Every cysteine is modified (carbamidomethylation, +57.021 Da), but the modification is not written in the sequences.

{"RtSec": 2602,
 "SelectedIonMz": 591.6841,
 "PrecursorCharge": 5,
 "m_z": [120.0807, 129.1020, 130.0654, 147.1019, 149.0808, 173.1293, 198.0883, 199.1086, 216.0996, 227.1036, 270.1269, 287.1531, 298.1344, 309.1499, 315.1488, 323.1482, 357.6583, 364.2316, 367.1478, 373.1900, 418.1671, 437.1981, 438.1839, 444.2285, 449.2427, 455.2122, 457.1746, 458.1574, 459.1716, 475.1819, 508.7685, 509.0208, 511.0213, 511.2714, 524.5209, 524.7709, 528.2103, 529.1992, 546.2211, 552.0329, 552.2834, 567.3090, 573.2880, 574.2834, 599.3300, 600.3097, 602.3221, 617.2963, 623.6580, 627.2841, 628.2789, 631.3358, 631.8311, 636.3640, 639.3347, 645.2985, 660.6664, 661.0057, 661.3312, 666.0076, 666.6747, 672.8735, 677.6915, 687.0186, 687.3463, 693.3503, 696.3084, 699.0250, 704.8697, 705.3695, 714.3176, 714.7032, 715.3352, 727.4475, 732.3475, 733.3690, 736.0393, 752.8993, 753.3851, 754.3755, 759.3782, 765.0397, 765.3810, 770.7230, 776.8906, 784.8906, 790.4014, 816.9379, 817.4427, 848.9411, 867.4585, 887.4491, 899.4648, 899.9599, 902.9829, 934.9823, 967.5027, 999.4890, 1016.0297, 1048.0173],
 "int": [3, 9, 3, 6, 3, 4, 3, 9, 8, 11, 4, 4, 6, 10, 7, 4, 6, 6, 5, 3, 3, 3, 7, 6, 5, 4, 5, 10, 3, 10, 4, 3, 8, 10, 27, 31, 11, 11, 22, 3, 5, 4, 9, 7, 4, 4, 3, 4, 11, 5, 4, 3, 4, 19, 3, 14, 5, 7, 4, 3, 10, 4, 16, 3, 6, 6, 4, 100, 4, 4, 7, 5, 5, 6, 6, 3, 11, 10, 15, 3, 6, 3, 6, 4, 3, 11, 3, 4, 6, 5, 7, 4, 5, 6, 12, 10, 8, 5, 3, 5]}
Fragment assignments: y8²⁺ at 567.3090 | y9²⁺ +Q at 631.3358 | y10²⁺ +F at 704.8697 | y11²⁺ +C at 784.8906 | y12²⁺ +K at 848.9411 | y13²⁺ +T at 899.4648 | y14²⁺ +A at 934.9823 | y14³⁺ at 623.6580 | y15³⁺ +E at 666.6747 | y16³⁺ +P at 699.0250 | y18³⁺ +SQ at 770.7230 | b2 +QW at 315.1488 | b3 +C at 475.1819 | b4 +A at 546.2211 | y10-CH4SO²⁺ at 672.8735 | y12-CH4SO²⁺ at 816.9379 | y13-CH4SO²⁺ at 867.4585 | y14-CH4SO²⁺ at 902.9829 | b3-H2O at 457.1746 | b3-NH3 at 458.1574 | b4-H2O at 528.2103 | b4-NH3 at 529.1992 | b5-H2O at 627.2841 | b6-H2O at 714.3176 | a2 at 287.1531 | immonium F at 120.0807 | y10²⁺+i at 705.3695 | y12-CH4SO²⁺+i at 817.4427 | y13²⁺+i at 899.9599
Top hit: QWCAVSQPEATKCFQWQRNM[+15.9949]RKV
Posterior probability: 0.99
Other possibilities: none close
Mods: oxidation on M20
Monoisotopic mass: 2953.3898 Da
Error: -1.9 ppm
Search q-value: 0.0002
Taxon: Homo sapiens
Residues whose order the peaks leave open: Q1-W2, S6-Q7, W16-V23

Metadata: organism=Homo sapiens. Sample conditions: material: tear fluid; extract: endogenous peptides (10 kDa filtrate). These peptides were analyzed without prior protease digestion. Precursors were fragmented using HCD; instrument: Orbitrap Eclipse.